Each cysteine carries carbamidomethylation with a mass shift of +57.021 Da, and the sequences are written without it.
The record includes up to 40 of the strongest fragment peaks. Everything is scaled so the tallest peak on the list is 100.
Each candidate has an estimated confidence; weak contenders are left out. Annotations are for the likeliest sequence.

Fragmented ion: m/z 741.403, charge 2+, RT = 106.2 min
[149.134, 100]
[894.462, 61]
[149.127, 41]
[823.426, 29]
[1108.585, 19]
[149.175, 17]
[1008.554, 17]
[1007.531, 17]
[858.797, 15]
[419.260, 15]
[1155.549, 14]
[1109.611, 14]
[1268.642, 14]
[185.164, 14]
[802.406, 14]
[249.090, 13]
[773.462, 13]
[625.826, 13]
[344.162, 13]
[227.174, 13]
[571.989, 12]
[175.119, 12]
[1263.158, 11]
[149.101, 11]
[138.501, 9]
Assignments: 894.462 [y8]; 823.426 [y7]; 1108.585 [y10]; 227.174 [b2]; 175.119 [y1]
Sequence: LIM(ox)TLAFTTLGER (99%)
Modifications: oxidation on M3
Theoretical neutral mass: 1480.7960 Da
Bonds covered: 5 of 12
Protein: Scavenger receptor class B member 1 (SCARB1, Q8WTV0)
Position in protein: 157-169
Residues whose order the peaks leave open: T4-L5, F7-E12

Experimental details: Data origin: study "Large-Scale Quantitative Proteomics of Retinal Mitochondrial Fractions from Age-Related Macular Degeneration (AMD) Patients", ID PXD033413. The sample was prepared from Homo sapiens. The sample: material: retinal pigment epithelium, organelle-enriched fraction; clinical group: no AMD (Minnesota Grading System stage 1). Proteins were subjected to digestion with trypsin. The mass spectrometer was Orbitrap Fusion Lumos.